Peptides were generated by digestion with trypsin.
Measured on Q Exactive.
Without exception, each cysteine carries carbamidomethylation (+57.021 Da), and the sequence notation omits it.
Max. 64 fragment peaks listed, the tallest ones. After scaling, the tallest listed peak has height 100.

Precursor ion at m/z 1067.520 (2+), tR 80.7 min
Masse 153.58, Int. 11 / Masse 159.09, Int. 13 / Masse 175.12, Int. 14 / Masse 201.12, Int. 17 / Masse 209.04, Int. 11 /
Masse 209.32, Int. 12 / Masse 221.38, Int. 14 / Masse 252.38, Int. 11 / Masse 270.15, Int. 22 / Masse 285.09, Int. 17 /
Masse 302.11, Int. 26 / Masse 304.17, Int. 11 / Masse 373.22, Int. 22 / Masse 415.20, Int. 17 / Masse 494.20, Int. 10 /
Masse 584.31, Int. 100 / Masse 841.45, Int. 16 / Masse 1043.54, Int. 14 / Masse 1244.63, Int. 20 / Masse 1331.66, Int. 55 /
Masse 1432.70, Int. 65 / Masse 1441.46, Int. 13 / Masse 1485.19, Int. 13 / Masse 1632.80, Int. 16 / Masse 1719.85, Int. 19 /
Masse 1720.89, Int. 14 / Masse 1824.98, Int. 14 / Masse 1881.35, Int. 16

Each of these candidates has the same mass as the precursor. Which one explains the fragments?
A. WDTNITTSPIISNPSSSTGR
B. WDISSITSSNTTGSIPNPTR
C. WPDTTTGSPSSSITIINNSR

Best fit: B
b and y ions that find a matching peak: 2 for A, 12 for B and 1 for C.

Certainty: secure, 99%
Peaks accounted for: 584.31 [y5], 1432.70 [y14], 1331.66 [y13], 302.11 [b2], 373.22 [y3], 1244.63 [y12], 1719.85 [y17], 201.12 [int. IS], 415.20 [b3], 841.45 [y8], 1632.80 [y16], 1043.54 [y10], 175.12 [y1], 159.09 [Imm-W]